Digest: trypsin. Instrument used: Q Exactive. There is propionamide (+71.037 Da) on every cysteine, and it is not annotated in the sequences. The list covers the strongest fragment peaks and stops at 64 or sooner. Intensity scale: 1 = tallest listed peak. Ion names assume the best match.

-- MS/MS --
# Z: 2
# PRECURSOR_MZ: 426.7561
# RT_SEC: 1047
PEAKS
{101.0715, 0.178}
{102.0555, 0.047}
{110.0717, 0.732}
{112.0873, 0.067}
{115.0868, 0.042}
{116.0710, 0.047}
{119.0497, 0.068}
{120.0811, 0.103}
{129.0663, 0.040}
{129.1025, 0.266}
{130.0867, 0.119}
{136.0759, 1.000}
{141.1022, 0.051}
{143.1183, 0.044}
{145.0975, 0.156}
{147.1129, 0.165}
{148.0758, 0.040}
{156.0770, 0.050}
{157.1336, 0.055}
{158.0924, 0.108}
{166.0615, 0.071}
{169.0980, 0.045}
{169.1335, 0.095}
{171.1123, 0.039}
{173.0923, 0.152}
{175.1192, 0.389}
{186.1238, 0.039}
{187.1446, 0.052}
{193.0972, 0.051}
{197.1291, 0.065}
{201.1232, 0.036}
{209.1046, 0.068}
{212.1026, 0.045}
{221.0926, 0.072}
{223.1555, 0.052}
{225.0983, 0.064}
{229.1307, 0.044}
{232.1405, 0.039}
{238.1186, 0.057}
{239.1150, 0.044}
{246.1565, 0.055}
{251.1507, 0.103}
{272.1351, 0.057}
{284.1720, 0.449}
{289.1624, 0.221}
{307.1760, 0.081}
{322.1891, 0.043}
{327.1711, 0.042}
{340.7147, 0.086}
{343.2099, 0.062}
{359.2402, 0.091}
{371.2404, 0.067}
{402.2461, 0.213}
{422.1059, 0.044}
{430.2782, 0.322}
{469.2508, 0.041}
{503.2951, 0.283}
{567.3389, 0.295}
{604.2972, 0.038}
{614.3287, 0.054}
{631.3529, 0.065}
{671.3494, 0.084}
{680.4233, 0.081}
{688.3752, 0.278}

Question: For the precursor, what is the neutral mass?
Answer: Neutral mass = 2 × (m/z − 1.00728) = 851.498 Da.

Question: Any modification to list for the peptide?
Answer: No modifications to list.

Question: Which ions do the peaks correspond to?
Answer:
* 175.1192 = y1 +R
* 246.1565 = y2 +A
* 359.2402 = y3 +L
* 430.2782 = y4 +A
* 567.3389 = y5 +H
* 284.1720 = y5(2+)
* 680.4233 = y6 +I
* 340.7147 = y6(2+)
* 173.0923 = b2 +TA
* 158.0924 = y1-NH3
* 229.1307 = y2-NH3
* 145.0975 = a2
* 322.1891 = int. AIH
* 110.0717 = H immonium
* 112.0873 = R-NH3 immonium

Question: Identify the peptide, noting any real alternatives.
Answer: TAIHALAR
Match confidence: 0.99

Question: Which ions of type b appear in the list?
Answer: b2.

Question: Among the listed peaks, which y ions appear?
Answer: y1, y2, y3, y4, y5 and y6.

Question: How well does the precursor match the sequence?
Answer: The m/z should be 426.7561 in theory, so the error is -0.1 ppm.